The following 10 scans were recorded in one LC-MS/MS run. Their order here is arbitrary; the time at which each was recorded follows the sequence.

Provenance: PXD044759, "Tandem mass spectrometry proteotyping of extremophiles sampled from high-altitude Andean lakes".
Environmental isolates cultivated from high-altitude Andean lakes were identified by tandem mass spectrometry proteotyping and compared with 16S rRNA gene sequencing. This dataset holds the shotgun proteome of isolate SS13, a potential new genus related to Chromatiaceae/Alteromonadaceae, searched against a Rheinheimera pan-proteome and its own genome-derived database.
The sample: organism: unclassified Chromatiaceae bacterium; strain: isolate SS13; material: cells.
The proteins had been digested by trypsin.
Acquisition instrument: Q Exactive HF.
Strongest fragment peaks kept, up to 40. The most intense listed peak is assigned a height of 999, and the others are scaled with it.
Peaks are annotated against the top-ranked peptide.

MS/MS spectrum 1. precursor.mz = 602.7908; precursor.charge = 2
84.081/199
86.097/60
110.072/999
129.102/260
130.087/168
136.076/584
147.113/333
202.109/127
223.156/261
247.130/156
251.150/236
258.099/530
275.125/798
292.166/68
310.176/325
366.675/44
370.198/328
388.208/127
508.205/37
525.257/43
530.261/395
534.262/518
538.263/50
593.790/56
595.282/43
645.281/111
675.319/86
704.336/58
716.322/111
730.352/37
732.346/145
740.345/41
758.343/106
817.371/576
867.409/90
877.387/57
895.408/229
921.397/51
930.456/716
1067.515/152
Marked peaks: 147.113 is y1, 310.176 is y2, 530.261 is y4, 645.281 is y5, 716.322 is y6, 817.371 is y7, 930.456 is y8, 1067.515 is y9, 534.262 is y9 2+, 275.125 is b2, 388.208 is b3, 675.319 is b6, 732.346 is b7, 366.675 is b7 2+, 895.408 is b8, 129.102 is y1-H2O, 130.087 is y1-NH3, 292.166 is y2-H2O, 525.257 is y9-H2O 2+, 370.198 is b3-H2O, 877.387 is b8-H2O, 247.130 is a2, 867.409 is a8, 593.790 is p-H2O 2+, 223.156 is int HI-CO, 251.150 is int HI, 84.081 is K-NH3 immonium, 86.097 is L/I immonium, 110.072 is H immonium, 136.076 is Y immonium
Best candidate: HHITADGYYK [confident]
Eluted at 8.4 min

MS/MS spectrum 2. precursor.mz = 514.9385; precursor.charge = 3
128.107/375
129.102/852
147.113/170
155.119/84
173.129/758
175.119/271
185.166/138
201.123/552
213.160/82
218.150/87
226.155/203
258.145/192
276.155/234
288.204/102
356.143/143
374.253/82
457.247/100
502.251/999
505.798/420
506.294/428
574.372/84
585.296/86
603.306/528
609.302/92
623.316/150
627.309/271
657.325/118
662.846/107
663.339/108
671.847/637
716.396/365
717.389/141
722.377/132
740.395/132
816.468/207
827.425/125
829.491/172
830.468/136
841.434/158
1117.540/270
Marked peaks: 147.113 is y1, 276.155 is y2, 502.251 is y4, 603.306 is y5, 1117.540 is y10, 623.316 is y11 2+, 671.847 is y12 2+, 722.377 is y13 2+, 201.123 is b2, 827.425 is b8, 129.102 is y1-H2O, 258.145 is y2-H2O, 585.296 is y5-H2O, 662.846 is y12-H2O 2+, 663.339 is y12-NH3 2+, 173.129 is a2, 226.155 is int PK, 356.143 is int PEE, 627.309 is int PKGESQ
Best candidate: VTPKGESQLTPEEK [confident]
Eluted at 8.7 min

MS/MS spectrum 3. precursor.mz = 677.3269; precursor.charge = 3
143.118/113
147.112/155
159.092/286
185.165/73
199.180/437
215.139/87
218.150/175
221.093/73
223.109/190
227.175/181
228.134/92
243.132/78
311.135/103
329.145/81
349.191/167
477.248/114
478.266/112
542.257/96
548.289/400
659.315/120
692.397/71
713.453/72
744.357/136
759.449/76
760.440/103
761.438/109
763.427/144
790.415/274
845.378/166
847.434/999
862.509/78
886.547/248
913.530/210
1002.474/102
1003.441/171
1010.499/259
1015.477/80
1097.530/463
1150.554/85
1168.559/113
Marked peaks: 147.112 is y1, 218.150 is y2, 349.191 is y3, 477.248 is y4, 548.289 is y5, 790.415 is y7, 847.434 is y8, 1010.499 is y9, 1097.530 is y10, 1168.559 is y11, 227.175 is b2, 1150.554 is y11-H2O, 845.378 is b7-NH3, 1002.474 is b9-H2O, 1003.441 is b9-NH3, 199.180 is a2, 215.139 is int LE-CO, 221.093 is int GY, 243.132 is int LE, 311.135 is int EAQ-H2O, 329.145 is int EAQ, 159.092 is W immonium
Best candidate: LLGYDNWASYGLEAQMAK [confident]
Eluted at 19.3 min

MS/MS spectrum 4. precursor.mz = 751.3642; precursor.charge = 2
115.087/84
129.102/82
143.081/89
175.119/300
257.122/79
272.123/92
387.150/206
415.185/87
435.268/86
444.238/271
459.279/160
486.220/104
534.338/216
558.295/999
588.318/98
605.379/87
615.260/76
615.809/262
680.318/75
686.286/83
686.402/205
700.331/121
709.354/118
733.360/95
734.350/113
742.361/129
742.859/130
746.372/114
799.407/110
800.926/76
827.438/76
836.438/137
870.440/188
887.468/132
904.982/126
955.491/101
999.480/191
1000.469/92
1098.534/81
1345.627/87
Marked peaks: 175.119 is y1, 459.279 is y3, 588.318 is y4, 887.468 is y7, 444.238 is y7 2+, 558.295 is y9 2+, 615.809 is y10 2+, 680.318 is y11 2+, 143.081 is b2, 272.123 is b3, 387.150 is b4, 486.220 is b5, 615.260 is b6, 686.286 is b7, 700.331 is y5-NH3, 799.407 is y6-NH3, 870.440 is y7-NH3, 999.480 is y8-NH3, 1098.534 is y9-NH3, 115.087 is a2, 742.361 is p-H2O 2+, 742.859 is p-NH3 2+, 415.185 is int AEDV
Best candidate: AAEDVEAVEEQRR [confident]
Eluted at 9.4 min

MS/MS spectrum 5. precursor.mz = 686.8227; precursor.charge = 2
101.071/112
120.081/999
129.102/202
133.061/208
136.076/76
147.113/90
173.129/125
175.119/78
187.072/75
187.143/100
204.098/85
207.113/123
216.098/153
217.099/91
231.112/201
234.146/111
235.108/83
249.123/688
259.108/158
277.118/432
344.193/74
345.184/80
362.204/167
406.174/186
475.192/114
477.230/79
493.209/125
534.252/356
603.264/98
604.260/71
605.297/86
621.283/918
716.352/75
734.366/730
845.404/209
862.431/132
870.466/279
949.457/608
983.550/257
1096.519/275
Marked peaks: 147.113 is y1, 234.146 is y2, 362.204 is y3, 477.230 is y4, 534.252 is y5, 621.283 is y6, 734.366 is y7, 862.431 is y8, 949.457 is y9, 1096.519 is y10, 277.118 is b2, 129.102 is y1-H2O, 344.193 is y3-H2O, 604.260 is y6-NH3, 716.352 is y7-H2O, 845.404 is y8-NH3, 259.108 is b2-H2O, 406.174 is b3-H2O, 493.209 is b4-H2O, 249.123 is a2, 207.113 is int FS-CO, 216.098 is int SQ, 217.099 is int FS-H2O, 235.108 is int FS, 101.071 is Q immonium, 120.081 is F immonium
Best candidate: EFFSQLSGDQSK [confident]
Eluted at 14.8 min

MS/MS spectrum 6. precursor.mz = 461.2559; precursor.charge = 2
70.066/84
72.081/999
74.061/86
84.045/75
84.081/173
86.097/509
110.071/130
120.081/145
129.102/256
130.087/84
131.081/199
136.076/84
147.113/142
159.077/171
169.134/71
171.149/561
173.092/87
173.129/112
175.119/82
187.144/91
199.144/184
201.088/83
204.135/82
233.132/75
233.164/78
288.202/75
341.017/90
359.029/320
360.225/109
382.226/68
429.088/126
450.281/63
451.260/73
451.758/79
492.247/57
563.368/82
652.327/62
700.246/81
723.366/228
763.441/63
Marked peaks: 147.113 is y1, 204.135 is y2, 360.225 is y4, 652.327 is y6, 723.366 is y7, 199.144 is b2, 129.102 is y1-H2O, 130.087 is y1-NH3, 171.149 is a2, 72.081 is V immonium, 84.045 is E-H2O immonium, 84.081 is K-NH3 immonium, 136.076 is Y immonium
Best candidate: VVAYEGVGK [confident]
Eluted at 10.3 min

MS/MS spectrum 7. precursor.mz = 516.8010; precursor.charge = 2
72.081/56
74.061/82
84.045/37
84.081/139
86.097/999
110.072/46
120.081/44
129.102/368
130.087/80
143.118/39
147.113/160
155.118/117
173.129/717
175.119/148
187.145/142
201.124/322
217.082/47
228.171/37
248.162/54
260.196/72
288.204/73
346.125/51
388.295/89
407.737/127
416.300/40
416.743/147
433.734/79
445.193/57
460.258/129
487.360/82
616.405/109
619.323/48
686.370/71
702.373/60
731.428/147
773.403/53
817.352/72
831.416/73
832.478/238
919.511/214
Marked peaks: 147.113 is y1, 260.196 is y2, 388.295 is y3, 487.360 is y4, 616.405 is y5, 731.428 is y6, 832.478 is y7, 416.743 is y7 2+, 919.511 is y8, 460.258 is y8 2+, 201.124 is b2, 773.403 is b7, 129.102 is y1-H2O, 130.087 is y1-NH3, 407.737 is y7-H2O 2+, 173.129 is a2, 217.082 is int TD, 228.171 is int VK, 346.125 is int TDE, 445.193 is int TDEV, 72.081 is V immonium, 74.061 is T immonium, 84.045 is E-H2O immonium, 84.081 is K-NH3 immonium, 86.097 is L/I immonium
Best candidate: LSTDEVKIK [confident]
Eluted at 10.0 min

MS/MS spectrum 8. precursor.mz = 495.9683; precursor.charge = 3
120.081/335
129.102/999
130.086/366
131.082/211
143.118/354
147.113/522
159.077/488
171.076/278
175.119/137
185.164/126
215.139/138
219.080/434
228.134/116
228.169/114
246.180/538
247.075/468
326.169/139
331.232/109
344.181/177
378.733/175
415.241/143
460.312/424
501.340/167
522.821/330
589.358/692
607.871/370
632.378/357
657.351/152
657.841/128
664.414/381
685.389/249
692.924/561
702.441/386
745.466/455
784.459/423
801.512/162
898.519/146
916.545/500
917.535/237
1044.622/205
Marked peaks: 147.113 is y1, 246.180 is y2, 460.312 is y4, 589.358 is y5, 702.441 is y6, 801.512 is y7, 916.545 is y8, 1044.622 is y9, 522.821 is y9 2+, 607.871 is y11 2+, 664.414 is y12 2+, 692.924 is y13 2+, 159.077 is b2, 685.389 is b7, 784.459 is b8, 129.102 is y1-H2O, 130.086 is y1-NH3, 228.169 is y2-H2O, 898.519 is y8-H2O, 131.082 is a2, 215.139 is int TI, 228.134 is int GLG, 326.169 is int LET-H2O, 344.181 is int LET
Best candidate: TGLGIKDVLETIVK [confident]
Eluted at 18.8 min

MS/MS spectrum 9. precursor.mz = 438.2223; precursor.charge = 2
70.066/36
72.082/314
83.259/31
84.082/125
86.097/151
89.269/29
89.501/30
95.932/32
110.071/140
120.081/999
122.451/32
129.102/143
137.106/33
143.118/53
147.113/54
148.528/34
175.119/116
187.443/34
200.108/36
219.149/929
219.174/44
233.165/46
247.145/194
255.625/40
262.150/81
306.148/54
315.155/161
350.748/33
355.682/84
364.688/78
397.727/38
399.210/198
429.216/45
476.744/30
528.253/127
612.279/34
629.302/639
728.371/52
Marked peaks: 175.119 is y1, 262.150 is y2, 399.210 is y3, 528.253 is y4, 629.302 is y5, 315.155 is y5 2+, 728.371 is y6, 364.688 is y6 2+, 247.145 is b2, 255.625 is y4-H2O 2+, 612.279 is y5-NH3, 306.148 is y5-H2O 2+, 355.682 is y6-H2O 2+, 219.149 is a2, 429.216 is p-H2O 2+, 72.082 is V immonium, 110.071 is H immonium, 120.081 is F immonium
Best candidate: FVTEHSR [confident]
Eluted at 7.0 min

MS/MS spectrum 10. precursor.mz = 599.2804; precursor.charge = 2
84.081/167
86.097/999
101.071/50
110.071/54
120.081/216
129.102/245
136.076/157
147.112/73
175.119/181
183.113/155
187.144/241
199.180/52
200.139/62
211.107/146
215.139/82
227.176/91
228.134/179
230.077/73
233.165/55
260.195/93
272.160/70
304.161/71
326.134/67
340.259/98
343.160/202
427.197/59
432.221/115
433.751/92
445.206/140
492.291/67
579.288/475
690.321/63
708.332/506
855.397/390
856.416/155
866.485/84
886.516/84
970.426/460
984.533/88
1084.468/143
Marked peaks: 175.119 is y1, 304.161 is y2, 432.221 is y3, 579.288 is y4, 708.332 is y5, 855.397 is y6, 970.426 is y7, 1084.468 is y8, 228.134 is b2, 343.160 is b3, 690.321 is y5-H2O, 211.107 is b2-NH3, 326.134 is b3-NH3, 200.139 is a2, 230.077 is int ND, 86.097 is L/I immonium, 101.071 is Q immonium, 120.081 is F immonium
Best candidate: LNDFEFQER [confident]
Eluted at 13.9 min